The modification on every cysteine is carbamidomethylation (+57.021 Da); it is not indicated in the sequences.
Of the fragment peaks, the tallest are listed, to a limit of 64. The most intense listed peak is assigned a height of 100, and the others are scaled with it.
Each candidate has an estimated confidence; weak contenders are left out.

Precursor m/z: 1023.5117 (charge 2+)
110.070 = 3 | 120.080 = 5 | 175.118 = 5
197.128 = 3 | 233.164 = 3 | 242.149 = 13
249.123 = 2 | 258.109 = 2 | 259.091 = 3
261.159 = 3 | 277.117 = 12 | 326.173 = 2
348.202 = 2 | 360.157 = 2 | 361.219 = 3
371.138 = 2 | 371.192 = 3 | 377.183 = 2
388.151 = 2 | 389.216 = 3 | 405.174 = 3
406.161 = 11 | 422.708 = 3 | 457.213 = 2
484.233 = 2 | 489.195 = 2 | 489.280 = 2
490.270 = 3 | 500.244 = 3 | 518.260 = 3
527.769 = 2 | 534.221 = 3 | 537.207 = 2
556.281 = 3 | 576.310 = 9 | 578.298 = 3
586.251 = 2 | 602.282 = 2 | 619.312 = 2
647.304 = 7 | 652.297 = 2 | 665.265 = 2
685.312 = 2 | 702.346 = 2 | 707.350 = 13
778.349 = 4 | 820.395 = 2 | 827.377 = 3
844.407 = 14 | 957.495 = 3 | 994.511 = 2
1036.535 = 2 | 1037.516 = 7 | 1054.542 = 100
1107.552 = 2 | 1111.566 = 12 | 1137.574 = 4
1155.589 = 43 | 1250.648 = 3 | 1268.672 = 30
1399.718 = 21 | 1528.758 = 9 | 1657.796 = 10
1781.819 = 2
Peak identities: y1 +R at 175.118; y3 +SV at 361.219; y4 +Q at 489.280; y5 +S at 576.310; y6 +M at 707.350; y7 +H at 844.407; y8 +L at 957.495; y9 +P at 1054.542; y9++ at 527.769; y10 +T at 1155.589; y10++ at 578.298; y11 +L at 1268.672; y12 +M at 1399.718; y13 +E at 1528.758; y14 +E at 1657.796; b3 +GAI at 242.149; b4 +F at 389.216; b5 +E at 518.260; b6 +E at 647.304; b7 +M at 778.349; y7-NH3 at 827.377; y9-H2O at 1036.535; y9-NH3 at 1037.516; y10-H2O at 1137.574; y11-H2O at 1250.648; y14-H2O++ at 820.395; b5-H2O at 500.244; int(IF-CO) at 233.164; int(FE-CO) at 249.123; int(EE) at 259.091; int(IF) at 261.159; int(FE) at 277.117; int(PLH) at 348.202; int(FEE-H2O) at 388.151; int(FEE) at 406.161; immonium H at 110.070; immonium F at 120.080
Proposed peptide: GAIFEEMLTPLHMSQSVR
Est. probability: 0.99
PTMs: none; Calculated mass: 2045.0074 Da; Explained intensity: 84%; Cleavages seen: 14 of 17

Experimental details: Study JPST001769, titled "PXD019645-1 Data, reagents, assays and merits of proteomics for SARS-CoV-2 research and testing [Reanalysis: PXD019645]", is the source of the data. Peptides were generated by digestion with trypsin. Measured on Orbitrap Fusion Lumos.